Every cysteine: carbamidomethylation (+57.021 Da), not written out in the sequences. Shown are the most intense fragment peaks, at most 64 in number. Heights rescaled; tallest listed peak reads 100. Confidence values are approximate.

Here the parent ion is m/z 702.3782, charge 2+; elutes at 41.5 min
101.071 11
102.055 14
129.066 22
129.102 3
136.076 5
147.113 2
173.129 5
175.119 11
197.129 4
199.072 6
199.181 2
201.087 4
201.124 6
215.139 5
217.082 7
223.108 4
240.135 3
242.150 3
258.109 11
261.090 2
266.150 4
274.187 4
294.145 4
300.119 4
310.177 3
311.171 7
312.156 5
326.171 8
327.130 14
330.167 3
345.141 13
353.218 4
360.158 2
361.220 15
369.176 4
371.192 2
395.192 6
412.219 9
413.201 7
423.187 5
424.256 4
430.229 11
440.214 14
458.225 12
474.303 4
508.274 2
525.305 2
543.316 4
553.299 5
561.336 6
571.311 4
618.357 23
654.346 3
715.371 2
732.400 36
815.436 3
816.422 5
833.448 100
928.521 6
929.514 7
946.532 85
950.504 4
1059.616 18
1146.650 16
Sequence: GAESLLTNGSISVR [firm]
Modified residues: none
Calculated monoisotopic mass: 1402.7416 Da
Explained intensity: 83%
Bond coverage: 12 of 13
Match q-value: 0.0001
Source protein: Phycobilisome 32.1 kDa linker polypeptide, phycocyanin-associated, rod 1 (cpcC1, P73203)
Protein's organism: Synechocystis sp.
Order not shown by the fragments: G1-A2
Fragment ions:
| m/z | ion |
|---|---|
| 101.071 | a2 |
| 102.055 | Imm-E |
| 129.066 | b2 |
| 173.129 | int. SL-CO |
| 175.119 | y1 |
| 197.129 | int. LT-H2O |
| 199.072 | int. ES-H2O |
| 201.087 | int. AE |
| 201.124 | int. SL |
| 215.139 | int. LT |
| 217.082 | int. ES |
| 258.109 | b3 |
| 274.187 | y2 |
| 312.156 | int. ESL-H2O |
| 327.130 | b4-H2O |
| 330.167 | int. ESL |
| 345.141 | b4 |
| 361.220 | y3 |
| 430.229 | a5 |
| 440.214 | b5-H2O |
| 458.225 | b5 |
| 474.303 | y4 |
| 543.316 | a6 |
| 553.299 | b6-H2O |
| 561.336 | y5 |
| 571.311 | b6 |
| 618.357 | y6 |
| 654.346 | b7-H2O |
| 715.371 | y7-NH3 |
| 732.400 | y7 |
| 815.436 | y8-H2O |
| 816.422 | y8-NH3 |
| 833.448 | y8 |
| 928.521 | y9-H2O |
| 929.514 | y9-NH3 |
| 946.532 | y9 |
| 1059.616 | y10 |
| 1146.650 | y11 |

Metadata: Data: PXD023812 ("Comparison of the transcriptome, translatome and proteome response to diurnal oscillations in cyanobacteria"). Derived from Synechocystis sp. PCC 6803 substr. GT-I. Recorded for this sample: strain: PCC 6803 substrain GT-I; material: cells; medium: BG-11; setting: turbidostat photobioreactor, artificial day-night light regime, 7% CO2. Protease for the digest: trypsin. Spectra from Q Exactive HF, fragmentation method HCD.